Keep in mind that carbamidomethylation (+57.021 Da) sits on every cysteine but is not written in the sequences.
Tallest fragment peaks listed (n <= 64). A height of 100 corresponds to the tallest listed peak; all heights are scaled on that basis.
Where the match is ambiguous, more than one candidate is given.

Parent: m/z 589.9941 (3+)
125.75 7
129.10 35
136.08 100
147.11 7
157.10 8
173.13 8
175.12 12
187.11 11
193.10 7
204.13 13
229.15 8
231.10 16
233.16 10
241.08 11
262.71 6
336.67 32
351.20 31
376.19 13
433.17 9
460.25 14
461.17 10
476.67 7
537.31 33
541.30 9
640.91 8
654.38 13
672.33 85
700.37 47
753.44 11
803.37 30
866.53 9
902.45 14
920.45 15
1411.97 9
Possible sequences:
- VAAELGIVLVMPDTSPR: 99%
Mods: none
Precursor mass error: +0.2 ppm
Matched intensity: 35%
Species: Escherichia coli
Precursor neutral mass: 1766.960 Da
Order not fixed by the main ion series: V1-G6, P12-D13, T14-P16
Fragment ions: 175.12 = y1 | 460.25 = y4 | 672.33 = y6 | 336.67 = y6^2 | 803.37 = y7 | 902.45 = y8 | 541.30 = b6 | 654.38 = b7 | 753.44 = b8 | 866.53 = b9

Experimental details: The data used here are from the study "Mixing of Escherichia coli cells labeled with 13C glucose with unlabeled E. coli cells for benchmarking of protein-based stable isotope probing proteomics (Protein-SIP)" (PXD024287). Species sampled: Escherichia coli. Sample details: strain: K-12; material: cell pellet; medium: M9 minimal medium with glucose. Protein digestion was performed with trypsin. Fragmentation: HCD; instrument: Q Exactive Plus.